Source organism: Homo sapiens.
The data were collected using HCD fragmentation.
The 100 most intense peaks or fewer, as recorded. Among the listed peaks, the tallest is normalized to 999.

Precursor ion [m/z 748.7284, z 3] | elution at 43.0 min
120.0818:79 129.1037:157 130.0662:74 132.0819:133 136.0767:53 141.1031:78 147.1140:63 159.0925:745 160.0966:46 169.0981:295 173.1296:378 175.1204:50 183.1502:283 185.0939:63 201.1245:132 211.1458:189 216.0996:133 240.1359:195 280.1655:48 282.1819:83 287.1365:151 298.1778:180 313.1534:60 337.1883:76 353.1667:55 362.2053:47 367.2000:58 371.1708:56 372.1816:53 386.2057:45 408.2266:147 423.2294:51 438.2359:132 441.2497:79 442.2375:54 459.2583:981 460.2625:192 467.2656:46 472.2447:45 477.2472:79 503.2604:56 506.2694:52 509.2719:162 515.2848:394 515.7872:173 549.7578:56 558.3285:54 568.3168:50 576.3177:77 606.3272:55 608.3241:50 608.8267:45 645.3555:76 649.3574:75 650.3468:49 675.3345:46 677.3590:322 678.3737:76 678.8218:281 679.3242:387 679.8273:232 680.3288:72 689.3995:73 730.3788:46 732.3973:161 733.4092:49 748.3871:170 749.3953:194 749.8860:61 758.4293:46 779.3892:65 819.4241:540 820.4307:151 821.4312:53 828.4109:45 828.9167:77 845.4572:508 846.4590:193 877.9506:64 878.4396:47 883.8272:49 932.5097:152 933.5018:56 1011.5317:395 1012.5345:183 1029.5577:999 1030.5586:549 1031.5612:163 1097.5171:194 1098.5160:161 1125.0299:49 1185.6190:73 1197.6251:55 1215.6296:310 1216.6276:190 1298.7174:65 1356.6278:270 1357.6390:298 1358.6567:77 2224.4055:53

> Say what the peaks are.
147.1140 y1 +K, 362.2053 y3 +SQ, 459.2583 y4 +P, 558.3285 y5 +V, 645.3555 y6 +S, 732.3973 y7 +S, 819.4241 y8 +S, 932.5097 y9 +L, 1029.5577 y10 +P, 515.2848 y10++, 608.3241 y11++ +W, 169.0981 b2 +AP, 367.2000 b4 +TP, 438.2359 b5 +A, 509.2719 b6 +A, 606.3272 b7 +P, 677.3590 b8 +A, 845.4572 b10 +PA, 1215.6296 b13 +PSW, 129.1037 y1-H2O, 441.2497 y4-H2O, 442.2375 y4-NH3, 1011.5317 b12-H2O, 141.1031 a2, 173.1296 int LS-CO, 183.1502 int PL-CO, 185.0939 int PS, 201.1245 int LS, 211.1458 int PL, 216.0996 int SQ, 240.1359 int PAA, 280.1655 int PLS-H2O, 298.1778 int PLS, 313.1534 int PSQ, 337.1883 int PAAP, 371.1708 int PSW, 408.2266 int PAAPA, 472.2447 int PLSSS, 159.0925 immonium W, 160.0966 immonium W isotope, 460.2625 y4 isotope, 515.7872 y10++ isotope, 608.8267 y11++ isotope, 820.4307 y8 isotope, 821.4312 y8 2nd isotope, 846.4590 b10 isotope, 1012.5345 b12-H2O isotope, 1030.5586 y10 isotope, 1031.5612 y10 2nd isotope, 1216.6276 b13 isotope

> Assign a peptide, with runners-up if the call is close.
APTPAAPAPAPSWPLSSSVPSQK
Estimated probability: 99%

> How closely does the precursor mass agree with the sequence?
The error is +2.1 ppm, given a calculated m/z of 748.7268.

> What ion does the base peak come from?
It is y10 at m/z 1029.5577: the last 10 residues (PLSSSVPSQK), charge 1+.

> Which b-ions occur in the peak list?
b2, b4, b5, b6, b7, b8, b10 and b13.